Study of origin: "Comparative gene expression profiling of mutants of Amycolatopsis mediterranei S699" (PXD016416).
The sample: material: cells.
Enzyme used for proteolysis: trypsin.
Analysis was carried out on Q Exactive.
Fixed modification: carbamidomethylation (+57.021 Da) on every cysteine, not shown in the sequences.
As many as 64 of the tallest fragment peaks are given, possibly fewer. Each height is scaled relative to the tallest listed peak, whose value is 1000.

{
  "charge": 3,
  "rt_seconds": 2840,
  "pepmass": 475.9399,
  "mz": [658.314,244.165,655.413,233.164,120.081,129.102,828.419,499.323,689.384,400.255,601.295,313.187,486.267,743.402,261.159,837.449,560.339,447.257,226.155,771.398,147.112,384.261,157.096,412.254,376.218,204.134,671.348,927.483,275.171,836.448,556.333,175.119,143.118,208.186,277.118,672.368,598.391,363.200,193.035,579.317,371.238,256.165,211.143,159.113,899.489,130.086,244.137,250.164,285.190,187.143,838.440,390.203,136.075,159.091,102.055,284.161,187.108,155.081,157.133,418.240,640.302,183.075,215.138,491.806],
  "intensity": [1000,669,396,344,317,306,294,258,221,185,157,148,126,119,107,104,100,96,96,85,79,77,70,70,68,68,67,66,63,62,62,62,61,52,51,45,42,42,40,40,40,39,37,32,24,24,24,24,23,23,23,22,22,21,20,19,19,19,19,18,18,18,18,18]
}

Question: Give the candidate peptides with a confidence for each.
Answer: RLTDDGIGVVGVPK
ID confidence: 0.99
Alternatives: none in contention

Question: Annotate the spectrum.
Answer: 129.102 y1-H2O, 130.086 y1-NH3, 147.112 y1, 157.096 internal-GV, 187.143 internal-LT-CO, 215.138 internal-LT, 226.155 y2-H2O, 244.165 y2, 250.164 y5^2, 256.165 internal-GVV, 313.187 internal-GVVG, 371.238 b3, 400.255 y4, 486.267 b4, 499.323 y5, 598.391 y6, 601.295 b5, 640.302 b6-H2O, 655.413 y7, 658.314 b6, 743.402 a7, 771.398 b7, 828.419 b8, 899.489 a9, 927.483 b9
Another precursor seems to contribute: LFELATAGK (2+, m/z 475.27): 204.134 y2, 261.159 b2, 275.171 y3, 376.218 y4, 390.203 b3, 447.257 y5, 560.339 y6, 689.384 y7, 836.448 y8